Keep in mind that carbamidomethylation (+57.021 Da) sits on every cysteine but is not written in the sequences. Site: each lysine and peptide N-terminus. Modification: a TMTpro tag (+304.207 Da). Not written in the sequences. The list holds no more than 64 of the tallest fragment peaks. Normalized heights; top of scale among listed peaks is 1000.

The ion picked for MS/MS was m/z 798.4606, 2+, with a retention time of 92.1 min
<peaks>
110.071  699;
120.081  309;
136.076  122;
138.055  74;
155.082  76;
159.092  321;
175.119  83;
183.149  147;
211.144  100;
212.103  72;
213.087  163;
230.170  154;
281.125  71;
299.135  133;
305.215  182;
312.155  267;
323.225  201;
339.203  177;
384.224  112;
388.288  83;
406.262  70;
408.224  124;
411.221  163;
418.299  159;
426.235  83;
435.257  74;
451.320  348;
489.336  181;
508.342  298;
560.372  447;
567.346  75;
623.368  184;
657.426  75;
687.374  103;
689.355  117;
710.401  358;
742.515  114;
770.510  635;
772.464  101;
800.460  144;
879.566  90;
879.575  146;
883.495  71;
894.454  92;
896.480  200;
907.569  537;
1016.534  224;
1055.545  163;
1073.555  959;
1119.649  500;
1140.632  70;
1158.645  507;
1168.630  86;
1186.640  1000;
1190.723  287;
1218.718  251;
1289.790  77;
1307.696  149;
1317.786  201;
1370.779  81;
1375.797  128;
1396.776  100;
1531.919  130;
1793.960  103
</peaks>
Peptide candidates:
- LAAPIHPDVVM(ox)L (confidence 99%)
Modified residues: oxidation on M11; Formula: C67[13C]7H123N15[15N]2O19S; Theoretical neutral mass: 1594.9077 Da; Matched intensity: 37%; Backbone bonds with an ion: 9 of 11; Termini: one end was not made by the enzyme; Order taken from the database: P7-D8, M11-L12
Peak labels:
<peaks>
110.071  699 "H immonium";
120.081  309 "none";
136.076  122 "none";
138.055  74 "none";
155.082  76 "none";
159.092  321 "none";
175.119  83 "none";
183.149  147 "none";
211.144  100 "none";
212.103  72 "none";
213.087  163 "none";
230.170  154 "none";
281.125  71 "none";
299.135  133 "none";
305.215  182 "tag ion";
312.155  267 "internal-PDV";
323.225  201 "none";
339.203  177 "none";
384.224  112 "none";
388.288  83 "none";
406.262  70 "none";
408.224  124 "none";
411.221  163 "internal-PDVV";
418.299  159 "b1";
426.235  83 "none";
435.257  74 "none";
451.320  348 "none";
489.336  181 "b2";
508.342  298 "none";
560.372  447 "b3";
567.346  75 "none";
623.368  184 "none";
657.426  75 "b4";
687.374  103 "none";
689.355  117 "y6";
710.401  358 "none";
742.515  114 "a5";
770.510  635 "b5";
772.464  101 "none";
800.460  144 "none";
879.566  90 "none";
879.575  146 "a6";
883.495  71 "none";
894.454  92 "none";
896.480  200 "none";
907.569  537 "b6";
1016.534  224 "none";
1055.545  163 "none";
1073.555  959 "none";
1119.649  500 "b8";
1140.632  70 "none";
1158.645  507 "none";
1168.630  86 "none";
1186.640  1000 "none";
1190.723  287 "a9";
1218.718  251 "b9";
1289.790  77 "a10";
1307.696  149 "none";
1317.786  201 "b10";
1370.779  81 "none";
1375.797  128 "none";
1396.776  100 "none";
1531.919  130 "none";
1793.960  103 "none"
</peaks>

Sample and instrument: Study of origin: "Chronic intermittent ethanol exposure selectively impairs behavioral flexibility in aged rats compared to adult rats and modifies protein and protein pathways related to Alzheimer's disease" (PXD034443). Sample organism: Rattus norvegicus. Sample details: material: hippocampus; time: young adult (8 weeks old at start); tmt mix: ethanol gavage and water gavage rats; fraction: 6. Cleavage enzyme: trypsin. MS used: Q Exactive HF.